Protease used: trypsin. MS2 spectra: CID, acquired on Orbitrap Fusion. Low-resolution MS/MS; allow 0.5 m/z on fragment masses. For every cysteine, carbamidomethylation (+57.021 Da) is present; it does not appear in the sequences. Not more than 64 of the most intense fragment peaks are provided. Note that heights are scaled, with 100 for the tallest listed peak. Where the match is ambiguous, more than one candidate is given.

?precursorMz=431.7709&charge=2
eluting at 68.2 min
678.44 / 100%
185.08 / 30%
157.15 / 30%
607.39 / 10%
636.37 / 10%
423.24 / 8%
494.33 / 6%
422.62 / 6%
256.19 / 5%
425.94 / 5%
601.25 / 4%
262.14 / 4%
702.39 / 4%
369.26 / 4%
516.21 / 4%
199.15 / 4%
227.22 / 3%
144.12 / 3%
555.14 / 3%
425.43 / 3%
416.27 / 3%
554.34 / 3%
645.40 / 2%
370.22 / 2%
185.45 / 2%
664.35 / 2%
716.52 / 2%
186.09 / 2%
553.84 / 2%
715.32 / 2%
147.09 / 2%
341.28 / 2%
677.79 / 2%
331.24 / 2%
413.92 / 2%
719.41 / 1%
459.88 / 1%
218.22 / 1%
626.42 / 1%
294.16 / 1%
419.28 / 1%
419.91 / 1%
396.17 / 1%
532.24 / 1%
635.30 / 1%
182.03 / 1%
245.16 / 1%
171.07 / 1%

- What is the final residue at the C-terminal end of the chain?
  K, that is, lysine.

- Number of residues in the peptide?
  8 residues.

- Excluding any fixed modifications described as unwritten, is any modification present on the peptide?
  No modifications to list.

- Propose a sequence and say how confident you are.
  {"AIALYLAK": "very high"}

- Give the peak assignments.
  a2+ 157.15
b2+ 185.08
b3+ 256.19
b4+ 369.26
y4+ 494.33
y5+ 607.39
b6+ 645.40
y6+ 678.44

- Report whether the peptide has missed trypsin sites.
  Missed cleavages: none.

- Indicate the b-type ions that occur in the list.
  b2, b3, b4 and b6.

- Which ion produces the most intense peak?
  That's y6+ at m/z 678.44, in other words the last 6 residues (ALYLAK), charge 1+.